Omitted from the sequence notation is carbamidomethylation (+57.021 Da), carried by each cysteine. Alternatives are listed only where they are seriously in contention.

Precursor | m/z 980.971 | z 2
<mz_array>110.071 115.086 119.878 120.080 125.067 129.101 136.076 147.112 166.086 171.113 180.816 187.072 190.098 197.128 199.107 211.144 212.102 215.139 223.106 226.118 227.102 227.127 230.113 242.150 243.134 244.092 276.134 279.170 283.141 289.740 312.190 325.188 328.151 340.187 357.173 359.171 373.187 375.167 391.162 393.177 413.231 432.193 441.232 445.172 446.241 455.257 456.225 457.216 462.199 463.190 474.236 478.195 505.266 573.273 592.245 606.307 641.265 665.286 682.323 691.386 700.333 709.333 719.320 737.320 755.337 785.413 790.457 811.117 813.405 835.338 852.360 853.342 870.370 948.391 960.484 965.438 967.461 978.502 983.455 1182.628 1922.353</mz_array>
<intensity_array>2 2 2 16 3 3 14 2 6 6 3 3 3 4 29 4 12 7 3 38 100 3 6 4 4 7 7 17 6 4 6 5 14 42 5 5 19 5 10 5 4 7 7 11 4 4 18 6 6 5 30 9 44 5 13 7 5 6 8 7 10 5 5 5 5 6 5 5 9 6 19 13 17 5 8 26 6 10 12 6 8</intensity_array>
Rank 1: QTYSFQDLPQFTPEIF
ID confidence: 99%
Matched intensity: 48%; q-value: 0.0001; Taxon: Staphylococcus aureus; Peptide ends: one end was not made by the enzyme
Labelled peaks:
mz,ion
120.080,immonium F
136.076,immonium Y
166.086,y1
212.102,b2-H2O
230.113,b2
279.170,y2
328.151,internal TPE
340.187,internal PEI
373.187,internal PQF
375.167,b3-H2O
391.162,internal FQD
393.177,b3
441.232,internal TPEI
462.199,b4-H2O
463.190,b4-NH3
474.236,internal PQFT
478.195,internal SFQD
505.266,y4
606.307,y5
700.333,internal PQFTPE
737.320,b6-H2O
755.337,b6
852.360,b7-H2O
853.342,b7-NH3
870.370,b7
960.484,y8-H2O
965.438,b8-H2O
978.502,y8
983.455,b8

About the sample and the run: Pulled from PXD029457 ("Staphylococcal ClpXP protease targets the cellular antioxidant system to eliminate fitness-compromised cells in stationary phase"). The specimen is from Staphylococcus aureus. The proteins had been digested by trypsin. Note that the instrument was Orbitrap Fusion Lumos.